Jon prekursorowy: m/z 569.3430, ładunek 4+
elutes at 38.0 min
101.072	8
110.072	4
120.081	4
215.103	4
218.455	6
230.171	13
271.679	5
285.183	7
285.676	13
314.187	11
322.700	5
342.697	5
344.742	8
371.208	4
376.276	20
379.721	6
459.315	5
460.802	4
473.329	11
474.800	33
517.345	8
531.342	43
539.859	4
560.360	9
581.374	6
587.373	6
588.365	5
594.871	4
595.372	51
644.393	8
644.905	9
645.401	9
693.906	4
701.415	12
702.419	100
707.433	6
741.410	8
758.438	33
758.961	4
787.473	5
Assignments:
- Imm-Q, 101.072
- int(VD), 215.103
- intact tag, 230.171
- y3-H2O(2+), 285.183
- y3-NH3(2+), 285.676
- y4-NH3(2+), 314.187
- y4(2+), 322.700
- y5-NH3(2+), 342.697
- b2(2+), 344.742
- y6-NH3(2+), 371.208
- y1, 376.276
- y6(2+), 379.721
- y2, 459.315
- b4(2+), 474.800
- b5(2+), 531.342
- y3, 587.373
- b6(2+), 595.372
- y4, 644.393
- b7(2+), 644.905
- b7(2+) iso1, 645.401
- b8-NH3(2+), 693.906
- y5, 701.415
- b8(2+), 702.419
- y6-NH3, 741.410
- y6, 758.438
- b9(2+), 758.961
- b10(2+), 787.473
Rank 1: [TMT6plex]-TK[TMT6plex]PYIQVDIGGGQT[Dehydrated]K[TMT6plex] - high
Modified residues: a TMT 6/10/11-plex tag on the N-terminus, a TMT 6/10/11-plex tag on K2, dehydration on T14 and a TMT 6/10/11-plex tag on K15
Molecular formula: C95[13C]12H175N22[15N]3O28
Calculated monoisotopic mass: 2273.3352 Da
Matched intensity: 85%
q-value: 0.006
Source protein: Endoplasmic reticulum chaperone BiP (Hspa5, P06761)
Neutral mass: 2273.343 Da

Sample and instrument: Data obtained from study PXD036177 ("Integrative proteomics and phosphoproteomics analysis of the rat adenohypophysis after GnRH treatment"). Sample species: Rattus norvegicus. The sample: material: adenohypophysis; multiplexed conditions: negative control and GnRH (gonadorelin) treated. The proteins had been digested by trypsin. Mass spectrometer Q Exactive HF, fragmentation HCD.